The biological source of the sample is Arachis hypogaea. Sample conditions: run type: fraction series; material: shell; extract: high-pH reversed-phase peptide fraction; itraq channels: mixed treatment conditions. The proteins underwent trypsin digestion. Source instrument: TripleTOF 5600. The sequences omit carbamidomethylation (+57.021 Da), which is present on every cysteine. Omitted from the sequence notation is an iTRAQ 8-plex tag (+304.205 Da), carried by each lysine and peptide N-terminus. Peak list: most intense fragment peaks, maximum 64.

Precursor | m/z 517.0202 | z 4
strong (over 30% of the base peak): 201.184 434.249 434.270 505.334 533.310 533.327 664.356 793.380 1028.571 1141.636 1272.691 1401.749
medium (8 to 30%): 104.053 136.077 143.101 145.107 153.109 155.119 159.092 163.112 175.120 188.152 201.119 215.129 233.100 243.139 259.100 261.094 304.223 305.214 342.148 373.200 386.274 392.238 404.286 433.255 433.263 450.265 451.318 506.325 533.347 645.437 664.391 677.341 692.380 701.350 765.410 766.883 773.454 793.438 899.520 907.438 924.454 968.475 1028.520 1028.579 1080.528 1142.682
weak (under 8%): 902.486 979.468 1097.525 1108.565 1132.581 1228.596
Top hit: EVMEMLEEYKR
Confidence: 99%
Lower-ranked matches: none
Chemical formula: C76[13C]14H149N21[15N]2O27S2 | Calculated mass: 2064.0845 Da | Precursor error: -15.9 ppm | Share of listed intensity explained: 39% | Backbone bonds with an ion: 8 of 10 | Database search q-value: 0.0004 | From protein: Signal recognition particle 54 kDa protein (Ahy_B05g074560, A0A444YZJ2) | Organism: Arachis hypogaea
What each peak is:
* 104.053 = imm(M)
* 136.077 = imm(Y)
* 175.120 = y1
* 305.214 = tag ion
* 434.249 = b1
* 450.265 = y4++
* 505.334 = a2
* 533.327 = b2
* 664.356 = b3
* 692.380 = y8-H2O++
* 766.883 = y9++
* 899.520 = y4
* 924.454 = b5
* 1028.571 = y5
* 1141.636 = y6
* 1272.691 = y7
* 1401.749 = y8